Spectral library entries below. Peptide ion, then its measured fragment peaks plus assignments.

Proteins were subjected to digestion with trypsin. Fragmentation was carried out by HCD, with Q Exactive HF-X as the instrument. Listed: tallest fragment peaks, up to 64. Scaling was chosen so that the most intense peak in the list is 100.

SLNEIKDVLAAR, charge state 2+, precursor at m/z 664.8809
102.055	13	Imm-E
110.072	35	?
115.087	11	?
120.081	60	?
123.117	18	?
127.087	12	?
129.102	68	?
130.086	12	?
133.043	19	?
136.076	58	?
147.113	34	?
155.081	20	?
157.133	10	?
169.098	10	?
169.133	11	?
171.113	10	?
173.129	88	a2
175.119	59	y1
183.149	14	?
193.097	15	?
197.128	17	?
201.123	51	b2
202.107	28	?
215.139	15	int EI-CO
216.098	12	int NE-CO
221.092	14	?
226.082	11	int NE-H2O
243.133	11	int EI
244.093	59	int NE
245.076	43	?
274.122	14	?
285.184	10	?
289.130	12	?
307.143	100	?
315.166	28	b3
317.192	17	y3
318.146	10	?
357.176	17	int LNE
358.161	33	?
375.189	10	?
376.186	11	?
391.237	10	?
416.213	10	a4
420.228	38	?
427.182	16	b4-NH3
430.279	17	y4
444.209	51	b4
498.794	10	y9-H2O++
513.351	10	?
529.351	29	y5
549.269	19	?
556.310	12	y10-NH3++
564.823	51	y10++
621.362	13	y11++
643.323	16	?
643.651	16	?
644.373	56	y6
656.378	17	?
761.395	13	?
772.468	94	y7
885.552	41	y8
1008.459	10	?
1014.594	21	y9
1128.637	25	y10
Match confidence: 0.99

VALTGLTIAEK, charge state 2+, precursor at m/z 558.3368
81.070	14	?
84.045	6	Imm-E-H2O
84.081	37	Imm-K-NH3
86.097	100	Imm-L/I
101.071	6	?
102.055	6	Imm-E
102.092	8	?
110.072	9	?
120.081	31	?
123.117	65	?
126.055	6	?
129.102	46	y1-H2O
130.086	24	y1-NH3
136.076	28	?
143.094	21	?
143.118	46	a2
145.050	8	?
147.059	7	?
147.113	39	y1
157.134	10	?
166.159	10	?
171.113	71	b2
173.129	8	?
175.119	10	?
176.020	6	?
184.133	15	?
185.128	7	?
187.144	12	?
201.123	9	?
202.107	86	?
215.138	14	?
216.122	9	?
227.139	7	?
239.175	6	?
245.149	13	?
272.161	6	y5-H2O++
284.187	23	?
284.683	34	?
286.178	6	int ALT
321.159	9	?
324.216	5	?
325.722	14	?
346.148	5	?
347.193	12	y3
384.734	8	?
418.213	7	?
426.276	9	?
460.279	8	y4
464.281	6	y9-H2O++
471.696	7	?
475.233	8	?
485.286	19	?
510.220	46	?
526.327	6	?
561.324	8	y5
567.369	6	?
576.282	9	?
699.279	20	?
731.430	22	y7
832.477	27	y8
922.377	6	?
945.562	15	y9
1016.602	8	y10
1019.432	27	?
Match confidence: 0.99

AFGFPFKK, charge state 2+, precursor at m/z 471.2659
70.066	19	Imm-P
72.082	15	?
81.071	4	?
84.045	4	?
84.081	14	Imm-K-NH3
86.097	44	?
101.071	3	?
102.055	4	?
102.092	3	?
110.072	7	?
115.087	3	?
120.081	100	Imm-F
123.117	20	?
129.102	33	y1-H2O
130.087	10	y1-NH3
136.076	10	?
141.066	3	?
143.094	6	?
143.118	3	?
145.097	3	?
147.113	14	y1
157.134	4	?
159.077	8	?
175.119	11	?
177.103	7	int FG-CO
183.149	3	?
184.133	4	?
185.129	5	?
185.165	3	?
187.072	11	?
191.118	86	a2
197.128	4	?
201.123	2	?
202.107	17	?
205.097	5	int FG
215.140	5	?
216.123	5	?
217.134	8	int FP-CO
219.113	23	b2
245.127	12	int FP
249.162	3	?
254.150	3	?
257.197	3	y2-H2O
275.208	12	y2
276.136	14	b3
276.172	4	int FK
284.186	4	?
284.683	6	?
300.156	8	?
302.152	5	int GFP
328.151	2	?
371.195	4	?
373.224	17	int PFK
395.208	3	?
422.277	3	y3
435.747	8	y7++
485.287	3	?
519.329	32	y4
557.327	3	?
571.355	6	?
642.394	8	?
666.399	4	y5
723.419	22	y6
755.477	2	?
Match confidence: 0.99

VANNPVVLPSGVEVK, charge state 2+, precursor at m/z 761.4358
110.072	6	?
120.081	13	?
123.117	6	?
129.102	19	y1-H2O
130.086	6	y1-NH3
136.076	16	?
143.118	14	a2
147.113	15	y1
169.097	12	?
169.134	19	int PV-CO
171.113	27	b2
175.119	16	?
184.072	10	?
186.087	8	int AN
197.129	19	int PV
201.099	13	int NN-CO
202.107	14	?
212.067	10	?
223.108	13	?
229.094	30	int NN
240.134	7	?
246.181	10	y2
253.177	8	?
254.161	10	?
283.105	7	?
285.155	25	b3
296.197	19	int PVV
300.128	10	int ANN
311.172	8	int NPV
345.224	7	?
354.178	22	?
357.215	6	y3-H2O
369.188	26	?
371.203	10	a4
375.224	8	y3
382.171	19	b4-NH3
399.198	27	b4
409.281	7	int PVVL
470.223	13	int PSGVE
479.225	23	b5-NH3
496.250	7	b5
516.256	6	?
533.274	7	?
550.299	15	?
561.265	7	?
562.344	14	y11++
569.294	12	int PSGVEV
578.293	20	b6-NH3
585.278	6	?
602.336	8	?
648.289	9	?
676.286	29	?
677.263	10	?
682.380	6	?
715.398	100	y7
743.365	7	?
744.350	19	?
745.344	7	?
828.483	54	y8
927.551	41	y9
976.398	6	?
1026.621	15	y10
1059.548	6	?
1123.673	61	y11
Match confidence: 0.99